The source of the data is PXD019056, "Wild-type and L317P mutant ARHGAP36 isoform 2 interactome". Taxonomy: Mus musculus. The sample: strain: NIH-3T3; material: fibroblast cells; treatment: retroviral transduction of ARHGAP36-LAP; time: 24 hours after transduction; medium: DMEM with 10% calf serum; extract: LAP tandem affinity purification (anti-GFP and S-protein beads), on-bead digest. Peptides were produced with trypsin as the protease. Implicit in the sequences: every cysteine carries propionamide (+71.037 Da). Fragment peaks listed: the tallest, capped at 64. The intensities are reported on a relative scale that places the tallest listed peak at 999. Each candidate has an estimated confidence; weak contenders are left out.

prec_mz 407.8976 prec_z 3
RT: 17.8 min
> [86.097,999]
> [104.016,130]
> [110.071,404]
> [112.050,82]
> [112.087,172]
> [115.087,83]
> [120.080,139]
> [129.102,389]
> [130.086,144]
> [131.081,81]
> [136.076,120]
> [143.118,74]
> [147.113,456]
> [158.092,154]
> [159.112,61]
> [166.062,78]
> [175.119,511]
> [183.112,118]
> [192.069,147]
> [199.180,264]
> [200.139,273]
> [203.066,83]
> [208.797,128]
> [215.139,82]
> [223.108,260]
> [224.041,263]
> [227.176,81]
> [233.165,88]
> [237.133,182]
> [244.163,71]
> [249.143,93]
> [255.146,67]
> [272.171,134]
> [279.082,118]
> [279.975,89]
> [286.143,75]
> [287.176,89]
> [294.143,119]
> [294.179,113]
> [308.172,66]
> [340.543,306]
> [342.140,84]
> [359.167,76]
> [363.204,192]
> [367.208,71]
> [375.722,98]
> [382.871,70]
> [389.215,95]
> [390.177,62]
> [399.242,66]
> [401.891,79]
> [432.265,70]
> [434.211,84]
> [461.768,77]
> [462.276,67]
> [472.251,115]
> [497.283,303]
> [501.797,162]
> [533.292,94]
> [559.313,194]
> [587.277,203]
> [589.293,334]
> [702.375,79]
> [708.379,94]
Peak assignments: 175.119 is y(1) +R, 272.171 is y(2) +P, 497.283 is y(4) +PQ, 249.143 is y(4)²⁺, 375.722 is y(6)²⁺ +PR, 432.265 is y(7)²⁺ +I, 340.543 is y(8)³⁺ +R, 203.066 is b(2) +SD, 359.167 is b(3) +R, 472.251 is b(4) +I, 363.204 is b(6)²⁺ +PR, 158.092 is y(1)-NH3, 255.146 is y(2)-NH3, 367.208 is y(6)-NH3²⁺, 501.797 is y(8)-NH3²⁺, 559.313 is y(9)-NH3²⁺, 342.140 is b(3)-NH3, 708.379 is b(6)-NH3, 401.891 is precursor-H2O³⁺, 86.097 is imm(L/I), 112.087 is imm(R-NH3)
Shortlist:
1. SDRIPRPQPR (0.99)
Modified residues: none; Formula: C51H88N20O15; Precursor error: -2.3 ppm; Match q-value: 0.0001; Protein: Heterogeneous nuclear ribonucleoprotein Q (Syncrip, A0AA74KTA7); Position in protein: 40-49; Protein's organism: Mus musculus; Order not fixed by the main ion series: S1-D2, P5-R6, P7-Q8